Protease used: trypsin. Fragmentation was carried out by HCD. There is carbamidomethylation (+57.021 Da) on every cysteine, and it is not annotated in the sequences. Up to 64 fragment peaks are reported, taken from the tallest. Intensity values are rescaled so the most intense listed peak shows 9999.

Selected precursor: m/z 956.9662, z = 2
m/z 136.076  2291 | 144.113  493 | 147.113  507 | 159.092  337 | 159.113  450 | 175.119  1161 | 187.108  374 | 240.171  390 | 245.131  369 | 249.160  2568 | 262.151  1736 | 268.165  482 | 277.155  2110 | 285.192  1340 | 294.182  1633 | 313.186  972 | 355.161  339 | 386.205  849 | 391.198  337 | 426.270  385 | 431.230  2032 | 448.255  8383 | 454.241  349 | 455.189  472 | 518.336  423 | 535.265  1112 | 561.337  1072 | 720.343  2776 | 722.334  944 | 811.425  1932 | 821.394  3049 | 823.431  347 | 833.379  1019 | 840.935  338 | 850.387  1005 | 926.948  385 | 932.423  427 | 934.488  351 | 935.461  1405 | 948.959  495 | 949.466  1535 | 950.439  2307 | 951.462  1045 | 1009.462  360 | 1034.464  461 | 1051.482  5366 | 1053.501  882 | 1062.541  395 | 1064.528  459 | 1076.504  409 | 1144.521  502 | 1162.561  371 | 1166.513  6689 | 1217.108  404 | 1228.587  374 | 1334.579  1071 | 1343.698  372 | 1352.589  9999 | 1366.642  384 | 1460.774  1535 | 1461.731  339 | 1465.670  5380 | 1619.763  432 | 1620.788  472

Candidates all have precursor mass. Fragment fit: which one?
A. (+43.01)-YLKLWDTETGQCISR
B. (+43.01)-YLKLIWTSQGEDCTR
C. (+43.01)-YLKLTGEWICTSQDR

The answer is A, (+43.01)-YLKLWDTETGQCISR.

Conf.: good
Ions assigned: 175.119 y1, 262.151 y2, 535.265 y4, 720.343 y6, 821.394 y7, 950.439 y8, 1051.482 y9, 1166.513 y10, 1352.589 y11, 1465.670 y12, 448.255 b3, 561.337 b4, 932.423 y8-18, 1034.464 y9-17, 1334.579 y11-18, 431.230 b3-17, 136.076 Y immonium, 159.092 W immonium